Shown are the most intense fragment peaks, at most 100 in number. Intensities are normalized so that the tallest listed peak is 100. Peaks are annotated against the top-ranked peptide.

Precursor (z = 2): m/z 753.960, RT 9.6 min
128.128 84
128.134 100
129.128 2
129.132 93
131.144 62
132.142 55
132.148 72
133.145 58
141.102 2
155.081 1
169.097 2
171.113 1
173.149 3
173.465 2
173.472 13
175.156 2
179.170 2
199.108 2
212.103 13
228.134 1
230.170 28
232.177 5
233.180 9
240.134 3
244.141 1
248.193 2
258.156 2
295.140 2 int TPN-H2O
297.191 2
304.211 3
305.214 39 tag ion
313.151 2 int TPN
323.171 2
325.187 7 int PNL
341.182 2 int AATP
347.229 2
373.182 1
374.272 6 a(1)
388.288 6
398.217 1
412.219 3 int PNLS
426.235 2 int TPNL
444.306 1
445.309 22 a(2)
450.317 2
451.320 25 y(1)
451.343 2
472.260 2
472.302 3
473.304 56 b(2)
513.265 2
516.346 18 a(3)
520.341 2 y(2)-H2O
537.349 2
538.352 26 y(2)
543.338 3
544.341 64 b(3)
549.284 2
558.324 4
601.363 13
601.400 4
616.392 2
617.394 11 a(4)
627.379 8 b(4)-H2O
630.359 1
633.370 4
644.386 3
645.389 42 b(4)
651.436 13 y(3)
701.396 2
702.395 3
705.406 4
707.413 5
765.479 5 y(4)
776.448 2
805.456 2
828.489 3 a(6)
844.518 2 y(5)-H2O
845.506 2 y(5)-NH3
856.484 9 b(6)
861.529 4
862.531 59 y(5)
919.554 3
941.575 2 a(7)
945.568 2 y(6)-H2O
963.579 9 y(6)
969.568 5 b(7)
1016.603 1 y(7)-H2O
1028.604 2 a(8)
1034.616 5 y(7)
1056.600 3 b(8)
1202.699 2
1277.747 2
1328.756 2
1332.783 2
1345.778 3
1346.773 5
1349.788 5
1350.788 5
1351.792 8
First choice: (+304.21)-PAATPNLSK(+304.21) [0.99]
Modifications: an iTRAQ 8-plex tag on the N-terminus and an iTRAQ 8-plex tag on K9; Formula: C53[13C]14H115N17[15N]2O19; Monoisotopic mass: 1505.9027 Da; Share of listed intensity explained: 38%; Backbone bonds with an ion: 7 of 8; Protein match: Protein MRH1 (MRH1, Q12117); Position in protein: 292-300; Order not shown by the fragments: P1-A2

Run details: Source species: Saccharomyces cerevisiae. The study presents a quality control platform for isobaric-tag (TMTpro) quantification built on a Triple Knock-Out yeast digest standard, in which knockout channels reveal ratio compression from ion interference. Labelled standard digests are acquired with different acquisition methods to compare interference and instrument performance. Proteolytic enzyme: trypsin. Fragmented by HCD.